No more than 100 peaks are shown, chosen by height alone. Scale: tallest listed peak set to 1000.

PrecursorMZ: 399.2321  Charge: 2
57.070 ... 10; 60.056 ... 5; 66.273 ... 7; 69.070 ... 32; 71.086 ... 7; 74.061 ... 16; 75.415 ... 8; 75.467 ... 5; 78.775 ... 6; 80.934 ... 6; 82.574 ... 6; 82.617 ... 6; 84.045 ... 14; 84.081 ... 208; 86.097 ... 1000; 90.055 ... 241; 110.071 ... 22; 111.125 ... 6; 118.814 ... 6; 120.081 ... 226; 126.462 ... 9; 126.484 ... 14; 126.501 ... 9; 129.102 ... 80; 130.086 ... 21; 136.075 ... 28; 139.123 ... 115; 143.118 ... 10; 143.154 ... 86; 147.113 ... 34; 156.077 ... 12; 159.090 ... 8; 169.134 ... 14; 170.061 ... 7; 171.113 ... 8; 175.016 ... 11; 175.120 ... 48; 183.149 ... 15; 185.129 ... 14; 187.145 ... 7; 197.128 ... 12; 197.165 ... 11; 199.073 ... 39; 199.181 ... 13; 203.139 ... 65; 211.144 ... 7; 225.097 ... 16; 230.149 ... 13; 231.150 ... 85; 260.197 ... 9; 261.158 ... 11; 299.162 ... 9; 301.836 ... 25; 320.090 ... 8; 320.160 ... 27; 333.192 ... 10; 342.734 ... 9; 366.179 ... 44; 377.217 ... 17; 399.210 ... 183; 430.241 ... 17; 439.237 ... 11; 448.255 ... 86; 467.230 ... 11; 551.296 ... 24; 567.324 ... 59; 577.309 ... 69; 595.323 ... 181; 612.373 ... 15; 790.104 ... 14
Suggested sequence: KTFAFIA
Match confidence: very high
PTMs: none
Chemical formula: C40H60N8O9
Calculated monoisotopic mass: 796.4483 Da
Matched intensity: 66%
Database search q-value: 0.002
Peptide ends: one end was not made by the enzyme
Stretches of unproven order: K1-T2
Matched peaks:
90.055 → y1
203.139 → y2
230.149 → b2
377.217 → b3
448.255 → b4
595.323 → b5
185.129 → y2-H2O
430.241 → b4-H2O
577.309 → b5-H2O
567.324 → a5
261.158 → internal-FI
320.160 → internal-TFA
366.179 → internal-FAF
467.230 → internal-TFAF
74.061 → imm T
84.081 → imm K-NH3
86.097 → imm L/I
120.081 → imm F

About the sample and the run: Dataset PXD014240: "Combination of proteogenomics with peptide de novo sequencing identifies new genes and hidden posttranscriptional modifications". The sample under study is from Sordaria macrospora. Conditions of this sample: strain: R19027 (wild type); genotype: wild type; genome: PRJNA391581; material: mycelium; time: 7 days; medium: BMM liquid medium; method: trypsin digestion, pH 8. Proteins were proteolysed with trypsin.